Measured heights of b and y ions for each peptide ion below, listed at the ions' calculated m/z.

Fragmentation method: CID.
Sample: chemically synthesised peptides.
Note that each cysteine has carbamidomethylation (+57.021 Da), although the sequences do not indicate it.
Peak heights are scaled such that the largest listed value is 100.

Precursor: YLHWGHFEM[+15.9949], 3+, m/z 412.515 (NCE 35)
BEGIN PEAKS
166.053 -> I=17 (y1),
277.155 -> I=9 (b2),
397.690 -> I=15 (b6 2+),
471.224 -> I=21 (b7 2+),
480.195 -> I=21 (y7 2+),
535.746 -> I=100 (b8 2+),
536.737 -> I=26 (y8 2+),
657.314 -> I=4 (b5)
END PEAKS

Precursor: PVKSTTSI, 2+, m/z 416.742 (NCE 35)
BEGIN PEAKS
132.102 -> I=7 (y1),
197.128 -> I=20 (b2),
219.134 -> I=25 (y2),
257.155 -> I=1 (b5 2+),
307.679 -> I=2 (b6 2+),
320.182 -> I=12 (y3),
325.223 -> I=7 (b3),
351.195 -> I=14 (b7 2+),
368.216 -> I=2 (y7 2+),
508.261 -> I=4 (y5),
513.303 -> I=4 (b5),
614.351 -> I=24 (b6),
636.356 -> I=100 (y6),
701.383 -> I=25 (b7),
735.425 -> I=19 (y7)
END PEAKS

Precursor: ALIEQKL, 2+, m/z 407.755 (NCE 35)
BEGIN PEAKS
132.102 -> I=11 (y1),
185.128 -> I=72 (b2),
260.197 -> I=4 (y2),
298.213 -> I=15 (b3),
315.695 -> I=31 (y5 2+),
342.208 -> I=10 (b6 2+),
372.237 -> I=8 (y6 2+),
388.255 -> I=8 (y3),
427.255 -> I=5 (b4),
517.298 -> I=33 (y4),
555.314 -> I=5 (b5),
630.382 -> I=100 (y5),
683.409 -> I=48 (b6),
743.466 -> I=1 (y6)
END PEAKS

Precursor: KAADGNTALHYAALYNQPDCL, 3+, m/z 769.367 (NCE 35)
BEGIN PEAKS
292.133 -> I=2 (y2),
504.212 -> I=29 (y4),
607.302 -> I=2 (b12 2+),
632.271 -> I=3 (y5),
642.820 -> I=7 (b13 2+),
699.362 -> I=24 (b14 2+),
729.353 -> I=1 (b8),
746.314 -> I=6 (y6),
780.894 -> I=14 (b15 2+),
837.915 -> I=10 (b16 2+),
901.945 -> I=100 (b17 2+),
909.377 -> I=9 (y7),
950.471 -> I=1 (b18 2+),
1007.984 -> I=10 (b19 2+),
1022.461 -> I=3 (y8),
1088.000 -> I=5 (b20 2+),
1089.500 -> I=3 (y20 2+)
END PEAKS

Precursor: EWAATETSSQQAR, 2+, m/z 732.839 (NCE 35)
BEGIN PEAKS
246.156 -> I=8 (y2),
316.129 -> I=7 (b2),
374.215 -> I=24 (y3),
387.166 -> I=7 (b3),
389.196 -> I=2 (y7 2+),
453.717 -> I=2 (y8 2+),
458.203 -> I=9 (b4),
502.273 -> I=33 (y4),
504.241 -> I=5 (y9 2+),
539.760 -> I=3 (y10 2+),
559.251 -> I=13 (b5),
575.278 -> I=15 (y11 2+),
589.305 -> I=50 (y5),
668.318 -> I=15 (y12 2+),
676.337 -> I=65 (y6),
688.294 -> I=31 (b6),
777.385 -> I=100 (y7),
789.341 -> I=13 (b7),
876.373 -> I=11 (b8),
906.428 -> I=66 (y8),
963.405 -> I=6 (b9),
1007.475 -> I=71 (y9),
1078.512 -> I=32 (y10),
1091.464 -> I=11 (b10),
1149.549 -> I=32 (y11),
1219.523 -> I=9 (b11),
1290.560 -> I=12 (b12)
END PEAKS

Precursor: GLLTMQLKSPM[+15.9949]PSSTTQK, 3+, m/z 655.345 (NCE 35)
BEGIN PEAKS
239.137 -> I=7 (y4 2+),
284.197 -> I=8 (b3),
326.169 -> I=7 (y6 2+),
374.695 -> I=17 (y7 2+),
376.219 -> I=3 (y3),
385.245 -> I=18 (b4),
443.265 -> I=7 (b8 2+),
448.213 -> I=3 (y8 2+),
477.267 -> I=5 (y4),
486.781 -> I=8 (b9 2+),
496.740 -> I=73 (y9 2+),
516.285 -> I=12 (b5),
535.307 -> I=8 (b10 2+),
540.255 -> I=27 (y10 2+),
564.299 -> I=12 (y5),
604.303 -> I=70 (y11 2+),
608.825 -> I=33 (b11 2+),
644.344 -> I=10 (b6),
660.845 -> I=5 (y12 2+),
700.867 -> I=5 (b13 2+),
724.874 -> I=43 (y13 2+),
744.383 -> I=5 (b14 2+),
748.384 -> I=68 (y7),
757.428 -> I=23 (b7),
790.395 -> I=67 (y14 2+),
794.907 -> I=7 (b15 2+),
840.918 -> I=100 (y15 2+),
845.431 -> I=5 (b16 2+),
885.523 -> I=10 (b8),
895.419 -> I=5 (y8),
897.460 -> I=27 (y16 2+),
909.460 -> I=10 (b17 2+),
972.555 -> I=23 (b9),
992.472 -> I=8 (y9),
1069.607 -> I=3 (b10),
1079.504 -> I=8 (y10),
1216.643 -> I=7 (b11)
END PEAKS

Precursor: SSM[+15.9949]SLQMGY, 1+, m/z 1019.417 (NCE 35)
BEGIN PEAKS
322.107 -> I=2 (b3),
370.143 -> I=2 (y3),
409.139 -> I=3 (b4),
498.202 -> I=25 (y4),
522.223 -> I=14 (b5),
611.286 -> I=4 (y5),
650.281 -> I=37 (b6),
698.318 -> I=5 (y6),
781.322 -> I=100 (b7),
838.343 -> I=52 (b8),
845.353 -> I=10 (y7)
END PEAKS

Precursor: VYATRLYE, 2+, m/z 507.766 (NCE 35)
BEGIN PEAKS
148.060 -> I=3 (y1),
263.139 -> I=34 (b2),
311.124 -> I=14 (y2),
334.176 -> I=7 (b3),
352.708 -> I=1 (b6 2+),
376.701 -> I=1 (y6 2+),
424.208 -> I=5 (y3),
434.240 -> I=17 (b7 2+),
435.224 -> I=2 (b4),
458.232 -> I=4 (y7 2+),
580.309 -> I=4 (y4),
591.325 -> I=5 (b5),
681.357 -> I=16 (y5),
704.409 -> I=19 (b6),
752.394 -> I=100 (y6),
867.472 -> I=25 (b7),
915.457 -> I=7 (y7)
END PEAKS

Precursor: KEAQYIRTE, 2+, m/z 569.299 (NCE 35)
BEGIN PEAKS
249.108 -> I=4 (y2),
258.145 -> I=5 (b2),
329.182 -> I=5 (b3),
405.209 -> I=36 (y3),
440.730 -> I=2 (y7 2+),
445.248 -> I=16 (b7 2+),
457.241 -> I=5 (b4),
495.772 -> I=12 (b8 2+),
505.251 -> I=12 (y8 2+),
518.293 -> I=35 (y4),
620.304 -> I=7 (b5),
681.357 -> I=58 (y5),
733.388 -> I=15 (b6),
809.415 -> I=27 (y6),
880.452 -> I=100 (y7),
889.489 -> I=2 (b7),
990.537 -> I=1 (b8),
1009.495 -> I=86 (y8)
END PEAKS

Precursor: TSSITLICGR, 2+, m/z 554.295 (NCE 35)
BEGIN PEAKS
175.119 -> I=2 (y1),
189.087 -> I=8 (b2),
232.140 -> I=10 (y2),
276.119 -> I=4 (b3),
360.197 -> I=1 (y6 2+),
389.203 -> I=12 (b4),
392.171 -> I=64 (y3),
416.739 -> I=1 (y7 2+),
460.255 -> I=14 (y8 2+),
490.251 -> I=15 (b5),
503.771 -> I=3 (y9 2+),
505.255 -> I=96 (y4),
603.335 -> I=26 (b6),
618.339 -> I=46 (y5),
716.419 -> I=18 (b7),
719.387 -> I=100 (y6),
832.471 -> I=16 (y7),
876.450 -> I=6 (b8),
919.503 -> I=37 (y8),
933.471 -> I=2 (b9)
END PEAKS

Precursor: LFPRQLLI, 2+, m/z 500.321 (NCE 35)
BEGIN PEAKS
245.186 -> I=4 (y2),
261.160 -> I=17 (b2),
370.245 -> I=16 (y6 2+),
378.232 -> I=6 (b6 2+),
434.774 -> I=100 (b7 2+),
443.779 -> I=51 (y7 2+),
486.329 -> I=5 (y4),
514.314 -> I=2 (b4),
642.430 -> I=2 (y5),
739.482 -> I=45 (y6),
755.456 -> I=5 (b6),
868.540 -> I=58 (b7),
886.551 -> I=3 (y7)
END PEAKS